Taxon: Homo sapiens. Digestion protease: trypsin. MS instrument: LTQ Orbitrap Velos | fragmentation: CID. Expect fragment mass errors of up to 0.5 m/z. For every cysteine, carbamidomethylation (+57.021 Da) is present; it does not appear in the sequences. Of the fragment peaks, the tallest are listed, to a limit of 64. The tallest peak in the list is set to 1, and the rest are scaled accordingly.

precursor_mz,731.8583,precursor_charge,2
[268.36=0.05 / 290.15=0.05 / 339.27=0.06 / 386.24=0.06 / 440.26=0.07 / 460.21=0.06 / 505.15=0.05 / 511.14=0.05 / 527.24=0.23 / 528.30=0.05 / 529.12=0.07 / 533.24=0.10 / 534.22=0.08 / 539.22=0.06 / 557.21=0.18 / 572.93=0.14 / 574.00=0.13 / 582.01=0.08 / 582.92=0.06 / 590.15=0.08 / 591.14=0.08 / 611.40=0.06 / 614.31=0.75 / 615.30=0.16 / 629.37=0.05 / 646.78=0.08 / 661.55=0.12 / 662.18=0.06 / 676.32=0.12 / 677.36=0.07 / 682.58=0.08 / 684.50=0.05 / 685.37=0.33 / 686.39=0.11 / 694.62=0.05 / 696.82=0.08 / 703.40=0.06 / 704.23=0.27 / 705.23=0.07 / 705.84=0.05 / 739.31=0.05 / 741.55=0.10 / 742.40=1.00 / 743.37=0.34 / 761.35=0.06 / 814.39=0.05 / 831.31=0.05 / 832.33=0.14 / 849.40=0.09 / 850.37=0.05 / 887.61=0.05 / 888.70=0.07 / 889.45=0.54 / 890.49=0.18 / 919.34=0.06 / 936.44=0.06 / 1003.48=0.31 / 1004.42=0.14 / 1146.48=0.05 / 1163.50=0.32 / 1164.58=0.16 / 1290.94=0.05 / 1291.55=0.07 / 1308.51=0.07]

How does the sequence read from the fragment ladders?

Precursor: m/z 731.8583; charge: 2+; neutral mass: 1461.702 Da.

Starting from water plus a proton (19.018), the y series reads from the C-terminus:
y? 339.27: +320.25 = possibly C(+57.02) + C(+57.02)
y? 440.26: +100.99 = T
y? 527.24: +86.98 = S
y? 614.31: +87.07 = S
y? 685.37: +71.06 = A
y? 742.40: +57.03 = G
y? 889.45: +147.05 = F
y? 1003.48: +114.03 = N
y? 1163.50: +160.02 = C(+57.02)
From the final y ion to the whole peptide (MH+): 299.21 = a gap consistent with L/I + W

b-ion ladder, read starting at the N-terminus, from a single proton (1.007):
b? 460.21: +459.20 = a stretch of undetermined residues
b? 849.40: +389.19 = a stretch of undetermined residues
b? 936.44: +87.04 = S
b? 1308.51: +372.07 = possibly W + W
Mass difference, last b ion to MH+ minus H2O: 136.19 = a stretch of undetermined residues

From b 1308.51, y 339.27 and the neutral mass: 184.06 = a gap consistent with A + L/I, or P + S

That gives (299.21 Da)CNFGASST(184.06 Da)(136.19 Da); these steps do not settle the rest.

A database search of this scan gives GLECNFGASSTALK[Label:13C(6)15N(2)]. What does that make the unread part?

299.21 Da is GLE, whose residues add up to 299.148.
184.06 Da is AL, whose residues add up to 184.121.
136.19 Da is K[Label:13C(6)15N(2)], whose residues add up to 136.109.
The peptide's calculated mass is 1461.701 Da.

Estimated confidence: 99%
Explained peaks: 339.27: y3, 440.26: y4, 460.21: b4, 527.24: y5, 528.30: y5 isotope, 557.21: b5-NH3, 614.31: y6, 615.30: y6 isotope, 646.78: y12 2+, 685.37: y7, 686.39: y7 isotope, 704.23: b6-NH3, 705.23: b6-NH3 isotope, 742.40: y8, 743.37: y8 isotope, 761.35: b7-NH3, 831.31: b8-H2O, 832.33: b8-NH3, 849.40: b8, 850.37: b8 isotope, 889.45: y9, 890.49: y9 isotope, 919.34: b9-NH3, 936.44: b9, 1003.48: y10, 1004.42: y10 isotope, 1146.48: y11-NH3, 1163.50: y11, 1164.58: y11 isotope, 1291.55: b13-NH3, 1308.51: b13